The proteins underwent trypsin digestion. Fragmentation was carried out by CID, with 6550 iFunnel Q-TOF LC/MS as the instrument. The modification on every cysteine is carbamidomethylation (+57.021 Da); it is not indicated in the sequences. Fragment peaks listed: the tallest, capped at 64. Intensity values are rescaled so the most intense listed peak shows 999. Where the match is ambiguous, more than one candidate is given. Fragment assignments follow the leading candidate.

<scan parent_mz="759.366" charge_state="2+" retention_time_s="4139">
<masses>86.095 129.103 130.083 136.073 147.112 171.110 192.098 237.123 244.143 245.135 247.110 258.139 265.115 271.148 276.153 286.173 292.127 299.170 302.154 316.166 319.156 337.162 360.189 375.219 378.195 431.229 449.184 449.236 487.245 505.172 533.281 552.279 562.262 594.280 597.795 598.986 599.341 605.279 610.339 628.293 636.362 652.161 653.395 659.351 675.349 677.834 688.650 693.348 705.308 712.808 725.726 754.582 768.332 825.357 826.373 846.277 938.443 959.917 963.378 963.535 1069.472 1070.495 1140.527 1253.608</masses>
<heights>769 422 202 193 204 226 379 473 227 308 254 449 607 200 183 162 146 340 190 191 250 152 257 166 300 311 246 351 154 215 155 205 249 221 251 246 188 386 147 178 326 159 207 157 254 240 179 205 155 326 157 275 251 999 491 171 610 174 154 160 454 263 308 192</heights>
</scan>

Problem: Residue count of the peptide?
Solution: Its length is 13 residues.

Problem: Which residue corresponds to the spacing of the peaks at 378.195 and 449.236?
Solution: The separation is 71.041, consistent with alanine (A) at residue mass 71.037.

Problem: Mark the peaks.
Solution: 147.11 y1 +K, 276.15 y2 +E, 605.28 y5 +AEE, 768.33 y6 +Y, 825.36 y7 +G, 938.44 y8 +L, 1069.47 y9 +M, 1140.53 y10 +A, 1253.61 y11 +I, 677.83 y12++ +T, 265.12 b2 +YT, 378.20 b3 +I, 449.24 b4 +A, 693.35 b6 +ML, 129.10 y1-H2O, 130.08 y1-NH3, 258.14 y2-H2O, 247.11 b2-H2O, 360.19 b3-H2O, 431.23 b4-H2O, 562.26 b5-H2O, 675.35 b6-H2O, 237.12 a2, 171.11 internal LG, 286.17 internal TIA, 292.13 internal GYA, 316.17 internal IAM, 86.10 L/I immonium, 136.07 Y immonium

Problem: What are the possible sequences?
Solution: YTIAMLGYAEEEK (0.99)

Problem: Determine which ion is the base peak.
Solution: The peak at m/z 825.357 comes from y7, that is, the last 7 residues (GYAEEEK), charge 1+.

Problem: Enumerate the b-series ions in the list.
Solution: b2, b3, b4 and b6.

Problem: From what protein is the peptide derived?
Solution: Lactoylglutathione lyase (L484_018049, W9R364, Morus notabilis), residues 193 to 205.